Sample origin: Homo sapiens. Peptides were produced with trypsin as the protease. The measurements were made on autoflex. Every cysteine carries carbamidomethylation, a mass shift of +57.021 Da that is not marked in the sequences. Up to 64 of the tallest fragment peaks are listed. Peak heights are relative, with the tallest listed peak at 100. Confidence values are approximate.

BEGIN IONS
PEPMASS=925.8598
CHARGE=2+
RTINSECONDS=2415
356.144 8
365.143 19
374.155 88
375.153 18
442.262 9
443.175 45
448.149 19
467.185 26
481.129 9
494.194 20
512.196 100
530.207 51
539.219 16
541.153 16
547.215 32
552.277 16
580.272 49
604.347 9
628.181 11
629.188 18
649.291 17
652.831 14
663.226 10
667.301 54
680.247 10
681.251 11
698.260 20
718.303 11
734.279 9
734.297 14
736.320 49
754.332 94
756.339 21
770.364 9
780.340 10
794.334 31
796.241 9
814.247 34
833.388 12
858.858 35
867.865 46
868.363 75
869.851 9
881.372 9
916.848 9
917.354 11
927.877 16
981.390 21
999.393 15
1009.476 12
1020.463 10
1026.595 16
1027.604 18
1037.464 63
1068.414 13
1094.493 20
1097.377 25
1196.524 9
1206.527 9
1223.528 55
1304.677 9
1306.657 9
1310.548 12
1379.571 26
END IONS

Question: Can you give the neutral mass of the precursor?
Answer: Using (m/z − 1.00728) × 2, the mass is 1849.705 Da.

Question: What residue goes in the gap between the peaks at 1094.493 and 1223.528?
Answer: Delta = 129.035; match: glutamate (E) (residue mass 129.043).

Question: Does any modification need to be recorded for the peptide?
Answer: Yes. To be listed: phosphorylation on S13.

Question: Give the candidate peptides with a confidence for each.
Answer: EAEHLSSPWGESS[Phospho]PEE (almost certain, 98%)

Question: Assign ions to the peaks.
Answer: {"y3-H2O+": 356.144, "y3+": 374.155, "y4-H3PO4+": 443.175, "b4+": 467.185, "int ESS[Phospho]P": 481.129, "y5-H3PO4+": 530.207, "y4+": 541.153, "a5+": 552.277, "b5+": 580.272, "y5+": 628.181, "b6-H2O+": 649.291, "b6+": 667.301, "b7-H2O+": 736.320, "b7+": 754.332, "y7-H2O+": 796.241, "y7+": 814.247, "b8-H2O+": 833.388, "precursor-H2O++": 916.848, "precursor-NH3++": 917.354, "y9-H3PO4+": 999.393, "a9+": 1009.476, "b9+": 1037.464, "b10+": 1094.493, "y9+": 1097.377, "b11+": 1223.528, "b12+": 1310.548, "b13-H3PO4+": 1379.571}

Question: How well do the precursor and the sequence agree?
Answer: Taking 925.8595 as the calculated m/z, the error equals +0.4 ppm.

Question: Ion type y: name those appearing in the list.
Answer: y3, y4, y5, y7 and y9.

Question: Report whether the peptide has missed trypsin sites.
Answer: It has none.

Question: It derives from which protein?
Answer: GATOR2 complex protein WDR59 (WDR59, Q6PJI9), residues 810 to 825.